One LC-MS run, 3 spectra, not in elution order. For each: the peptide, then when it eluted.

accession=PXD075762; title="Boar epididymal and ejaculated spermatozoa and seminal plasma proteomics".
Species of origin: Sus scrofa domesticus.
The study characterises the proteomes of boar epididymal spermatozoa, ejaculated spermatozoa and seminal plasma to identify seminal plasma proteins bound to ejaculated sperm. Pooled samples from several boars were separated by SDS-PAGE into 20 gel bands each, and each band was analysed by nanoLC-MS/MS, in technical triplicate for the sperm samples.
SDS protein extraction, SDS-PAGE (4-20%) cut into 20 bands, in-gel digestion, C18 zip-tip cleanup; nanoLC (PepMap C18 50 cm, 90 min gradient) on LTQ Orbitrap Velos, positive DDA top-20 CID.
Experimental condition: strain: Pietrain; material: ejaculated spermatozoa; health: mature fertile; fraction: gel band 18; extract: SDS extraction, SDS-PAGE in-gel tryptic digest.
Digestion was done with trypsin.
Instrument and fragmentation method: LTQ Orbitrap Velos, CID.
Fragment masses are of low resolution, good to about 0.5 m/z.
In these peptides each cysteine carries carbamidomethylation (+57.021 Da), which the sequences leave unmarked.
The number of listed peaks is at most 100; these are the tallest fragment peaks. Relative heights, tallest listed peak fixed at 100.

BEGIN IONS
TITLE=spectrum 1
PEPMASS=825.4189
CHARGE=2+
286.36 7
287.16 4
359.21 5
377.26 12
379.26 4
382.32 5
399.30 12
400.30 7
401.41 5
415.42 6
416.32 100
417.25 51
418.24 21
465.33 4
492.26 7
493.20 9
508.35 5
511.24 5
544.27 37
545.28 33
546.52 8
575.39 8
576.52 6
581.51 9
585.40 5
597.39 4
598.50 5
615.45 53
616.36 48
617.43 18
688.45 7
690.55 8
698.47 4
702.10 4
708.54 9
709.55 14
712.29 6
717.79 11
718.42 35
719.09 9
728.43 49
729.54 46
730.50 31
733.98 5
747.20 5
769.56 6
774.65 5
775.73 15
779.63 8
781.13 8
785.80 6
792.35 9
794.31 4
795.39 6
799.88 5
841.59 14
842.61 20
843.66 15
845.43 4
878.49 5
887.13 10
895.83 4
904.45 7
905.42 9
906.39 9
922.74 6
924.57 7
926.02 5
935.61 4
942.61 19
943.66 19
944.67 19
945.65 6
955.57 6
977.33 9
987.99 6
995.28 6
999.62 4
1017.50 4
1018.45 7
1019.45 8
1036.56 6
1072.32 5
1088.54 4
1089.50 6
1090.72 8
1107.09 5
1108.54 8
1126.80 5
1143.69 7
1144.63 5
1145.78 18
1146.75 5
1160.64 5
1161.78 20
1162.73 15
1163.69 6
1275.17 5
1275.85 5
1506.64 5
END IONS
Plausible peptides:
#1 TDCIW[Dioxidation]TILAKPGSR (90%)
Peak identities: {"y4": 416.32, "y5 +K": 544.27, "y6 +A": 615.45, "y7 +L": 728.43, "y8 +I": 841.59, "y9 +T": 942.61, "y10 +W[Dioxidation]": 1160.64, "b3 +TDC": 377.26, "y4-17": 399.30, "y6-18": 597.39, "y9-18": 924.57, "y10-17": 1143.69, "b3-18": 359.21, "b6-17": 792.35, "b7-18": 904.45, "b8-18": 1017.50, "b9-18": 1088.54, "y10-17 iso1": 1144.63}
RT (min): 53.6

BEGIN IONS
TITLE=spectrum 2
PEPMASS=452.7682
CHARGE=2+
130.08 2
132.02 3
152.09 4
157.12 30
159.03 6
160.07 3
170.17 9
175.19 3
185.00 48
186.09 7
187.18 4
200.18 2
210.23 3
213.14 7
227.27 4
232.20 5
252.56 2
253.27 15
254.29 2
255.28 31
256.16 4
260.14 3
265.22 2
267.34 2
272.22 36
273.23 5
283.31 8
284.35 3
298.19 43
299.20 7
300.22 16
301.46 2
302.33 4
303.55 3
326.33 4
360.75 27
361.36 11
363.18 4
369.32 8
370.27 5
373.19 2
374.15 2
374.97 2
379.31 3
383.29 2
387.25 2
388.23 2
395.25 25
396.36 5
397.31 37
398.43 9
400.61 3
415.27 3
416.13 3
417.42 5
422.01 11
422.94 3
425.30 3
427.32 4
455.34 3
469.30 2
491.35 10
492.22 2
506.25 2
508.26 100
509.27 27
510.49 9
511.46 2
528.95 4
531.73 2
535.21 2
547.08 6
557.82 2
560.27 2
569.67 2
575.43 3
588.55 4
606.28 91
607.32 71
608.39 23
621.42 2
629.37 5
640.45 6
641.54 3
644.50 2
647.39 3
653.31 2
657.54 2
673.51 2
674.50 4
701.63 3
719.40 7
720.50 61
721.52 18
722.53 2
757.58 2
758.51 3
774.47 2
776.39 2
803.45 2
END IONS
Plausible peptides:
#1 ALLVLM[Dioxidation]GR (90%)
Peak identities: {"y1 +R": 175.19, "y2 +G": 232.20, "y3 +M[Dioxidation]": 395.25, "y4 +L": 508.26, "y5 +V": 607.32, "y6 +L": 720.50, "y6^2": 360.75, "b2 +AL": 185.00, "b3 +L": 298.19, "b4 +V": 397.31, "y4-17": 491.35, "b4-18": 379.31, "a2 or y1-18": 157.12, "y3 iso1": 396.36, "b4 iso1": 398.43, "y4 iso1": 509.27, "y5 iso1": 608.39, "y6 iso1": 721.52}
RT (min): 49.0

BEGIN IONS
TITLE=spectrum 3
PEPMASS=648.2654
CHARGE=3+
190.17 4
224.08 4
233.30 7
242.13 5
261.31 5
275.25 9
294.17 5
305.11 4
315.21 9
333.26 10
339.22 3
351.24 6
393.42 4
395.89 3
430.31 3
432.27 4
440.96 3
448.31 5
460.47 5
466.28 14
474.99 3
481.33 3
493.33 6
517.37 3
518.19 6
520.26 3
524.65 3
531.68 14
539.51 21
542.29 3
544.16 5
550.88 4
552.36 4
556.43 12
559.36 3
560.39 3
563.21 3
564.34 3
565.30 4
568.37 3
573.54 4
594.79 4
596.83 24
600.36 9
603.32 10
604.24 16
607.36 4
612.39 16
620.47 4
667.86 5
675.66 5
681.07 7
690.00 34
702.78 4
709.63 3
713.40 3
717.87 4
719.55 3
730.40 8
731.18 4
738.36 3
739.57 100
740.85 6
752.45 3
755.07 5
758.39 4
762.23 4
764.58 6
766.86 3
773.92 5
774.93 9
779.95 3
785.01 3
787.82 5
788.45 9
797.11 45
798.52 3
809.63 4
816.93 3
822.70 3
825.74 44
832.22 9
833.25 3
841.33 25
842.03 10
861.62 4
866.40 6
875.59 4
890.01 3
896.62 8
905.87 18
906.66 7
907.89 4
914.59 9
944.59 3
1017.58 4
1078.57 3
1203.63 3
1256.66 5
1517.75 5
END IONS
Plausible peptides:
#1 HHCQGKDLTDWVDGCD (99%)
Peak identities: {"y2 +CD": 294.17, "y3 +G": 351.24, "y4 +D": 466.28, "y5 +V": 565.30, "y7 +DW": 866.40, "y13^2": 755.07, "b2 +HH": 275.25, "b4 +CQ": 563.21, "b9^2": 539.51, "b10^2 +D": 596.83, "b11^2 +W": 690.00, "b12^2 +V": 739.57, "b13^2 +D": 797.11, "b14^2 +G": 825.74, "b15^2 +C": 905.87, "b15^3": 604.24, "b15-18^2": 896.62, "b13^3 or y9-18^2": 531.68, "b6-18 or b12-18^2": 730.40}
RT (min): 41.7